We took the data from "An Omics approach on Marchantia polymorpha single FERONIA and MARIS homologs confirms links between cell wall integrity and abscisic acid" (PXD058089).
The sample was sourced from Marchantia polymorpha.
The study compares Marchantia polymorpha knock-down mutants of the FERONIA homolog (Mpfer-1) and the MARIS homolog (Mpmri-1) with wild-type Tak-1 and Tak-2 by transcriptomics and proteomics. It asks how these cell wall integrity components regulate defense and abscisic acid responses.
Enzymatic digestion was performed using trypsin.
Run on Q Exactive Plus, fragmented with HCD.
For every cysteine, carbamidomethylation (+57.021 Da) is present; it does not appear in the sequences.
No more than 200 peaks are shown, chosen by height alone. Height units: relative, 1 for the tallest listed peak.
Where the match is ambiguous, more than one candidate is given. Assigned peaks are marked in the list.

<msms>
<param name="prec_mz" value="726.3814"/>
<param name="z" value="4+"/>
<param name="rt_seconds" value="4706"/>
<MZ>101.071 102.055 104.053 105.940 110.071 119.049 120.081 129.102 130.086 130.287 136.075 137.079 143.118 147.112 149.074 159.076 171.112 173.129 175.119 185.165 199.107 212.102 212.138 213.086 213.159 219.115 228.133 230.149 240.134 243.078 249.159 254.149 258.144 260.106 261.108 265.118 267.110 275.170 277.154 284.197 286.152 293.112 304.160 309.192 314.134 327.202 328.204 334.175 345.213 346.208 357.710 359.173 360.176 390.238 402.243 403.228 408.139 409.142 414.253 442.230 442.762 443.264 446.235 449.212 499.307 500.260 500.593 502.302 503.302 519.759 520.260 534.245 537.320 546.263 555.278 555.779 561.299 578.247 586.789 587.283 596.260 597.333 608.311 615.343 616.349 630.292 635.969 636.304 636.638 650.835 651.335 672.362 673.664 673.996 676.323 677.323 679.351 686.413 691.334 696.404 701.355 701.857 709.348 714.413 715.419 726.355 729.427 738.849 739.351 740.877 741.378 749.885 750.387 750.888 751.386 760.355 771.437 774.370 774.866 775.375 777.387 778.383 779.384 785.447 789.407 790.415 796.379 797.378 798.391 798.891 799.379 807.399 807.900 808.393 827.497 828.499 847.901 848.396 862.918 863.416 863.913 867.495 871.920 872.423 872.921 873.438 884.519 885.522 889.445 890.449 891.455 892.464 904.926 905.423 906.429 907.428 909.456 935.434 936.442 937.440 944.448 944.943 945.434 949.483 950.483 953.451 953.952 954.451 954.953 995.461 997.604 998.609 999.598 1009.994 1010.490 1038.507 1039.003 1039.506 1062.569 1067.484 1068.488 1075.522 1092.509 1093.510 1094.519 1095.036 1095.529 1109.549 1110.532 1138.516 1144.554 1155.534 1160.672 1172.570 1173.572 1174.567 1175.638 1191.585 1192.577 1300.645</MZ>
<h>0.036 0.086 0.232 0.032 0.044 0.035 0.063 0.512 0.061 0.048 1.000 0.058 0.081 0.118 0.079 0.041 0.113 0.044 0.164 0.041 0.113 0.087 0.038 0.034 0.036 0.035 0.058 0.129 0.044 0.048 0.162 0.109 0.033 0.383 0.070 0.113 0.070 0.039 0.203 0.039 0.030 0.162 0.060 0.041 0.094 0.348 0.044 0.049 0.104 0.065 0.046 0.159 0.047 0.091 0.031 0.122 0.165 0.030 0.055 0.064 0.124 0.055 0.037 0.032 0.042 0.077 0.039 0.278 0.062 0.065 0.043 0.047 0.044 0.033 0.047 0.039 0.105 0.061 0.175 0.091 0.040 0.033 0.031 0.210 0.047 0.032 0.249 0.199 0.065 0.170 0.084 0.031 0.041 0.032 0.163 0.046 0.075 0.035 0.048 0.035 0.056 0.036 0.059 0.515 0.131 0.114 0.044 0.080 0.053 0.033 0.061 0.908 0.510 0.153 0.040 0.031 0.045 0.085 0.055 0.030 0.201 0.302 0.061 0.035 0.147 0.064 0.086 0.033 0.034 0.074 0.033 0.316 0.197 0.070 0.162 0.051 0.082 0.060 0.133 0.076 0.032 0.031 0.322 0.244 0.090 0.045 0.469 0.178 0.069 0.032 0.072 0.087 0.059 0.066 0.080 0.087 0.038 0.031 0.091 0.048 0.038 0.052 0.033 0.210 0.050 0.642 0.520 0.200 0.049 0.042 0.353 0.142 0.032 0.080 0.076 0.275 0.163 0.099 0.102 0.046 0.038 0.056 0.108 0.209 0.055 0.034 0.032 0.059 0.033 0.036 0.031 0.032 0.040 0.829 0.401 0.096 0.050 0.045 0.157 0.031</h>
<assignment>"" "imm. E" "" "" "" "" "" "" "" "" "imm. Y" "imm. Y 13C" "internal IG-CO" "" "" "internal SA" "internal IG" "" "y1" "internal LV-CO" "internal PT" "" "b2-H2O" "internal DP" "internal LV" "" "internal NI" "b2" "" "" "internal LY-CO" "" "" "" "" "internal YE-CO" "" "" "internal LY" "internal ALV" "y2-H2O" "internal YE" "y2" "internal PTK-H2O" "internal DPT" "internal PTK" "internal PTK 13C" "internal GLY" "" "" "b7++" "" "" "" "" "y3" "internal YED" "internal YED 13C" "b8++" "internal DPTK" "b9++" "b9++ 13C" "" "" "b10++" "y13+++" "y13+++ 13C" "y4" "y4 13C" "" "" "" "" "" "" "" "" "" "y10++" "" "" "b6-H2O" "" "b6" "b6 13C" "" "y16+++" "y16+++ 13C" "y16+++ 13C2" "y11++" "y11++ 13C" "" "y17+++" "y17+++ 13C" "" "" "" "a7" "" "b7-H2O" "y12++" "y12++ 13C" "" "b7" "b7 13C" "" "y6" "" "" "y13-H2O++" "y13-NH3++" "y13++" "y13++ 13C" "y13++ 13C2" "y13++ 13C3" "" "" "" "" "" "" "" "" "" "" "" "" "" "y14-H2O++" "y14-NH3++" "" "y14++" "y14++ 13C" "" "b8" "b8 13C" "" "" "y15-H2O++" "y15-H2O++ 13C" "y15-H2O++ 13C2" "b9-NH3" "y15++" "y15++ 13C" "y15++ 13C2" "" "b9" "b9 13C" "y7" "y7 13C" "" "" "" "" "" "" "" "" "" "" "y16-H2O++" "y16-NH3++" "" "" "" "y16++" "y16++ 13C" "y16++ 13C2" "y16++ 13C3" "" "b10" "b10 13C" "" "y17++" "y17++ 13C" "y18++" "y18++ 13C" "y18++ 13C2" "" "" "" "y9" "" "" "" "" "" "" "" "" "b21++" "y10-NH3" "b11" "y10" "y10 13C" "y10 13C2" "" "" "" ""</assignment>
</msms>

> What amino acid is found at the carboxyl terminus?
Arginine [R].

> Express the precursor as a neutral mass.
2901.496 Da; that is (m/z − 1.00728) times 4.

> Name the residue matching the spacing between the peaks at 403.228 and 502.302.
The spacing of 99.074 matches valine (V), whose residue mass is 99.068.

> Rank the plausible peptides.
{"KTNSALVIGLYEDPTKPGECNIVVER": 0.99}
Likely co-fragmented peptide: EHTVELSIEAMM[Oxidation]LDSQAQK (3+, m/z 726.01): y1 147.112, b2 267.110, y2 275.170, y3 346.208, y5 561.299, y6 676.323, b6 709.348, y7 789.407, b7 796.379, y8 936.442, y9 1067.484, b10 1109.549, y10 1138.516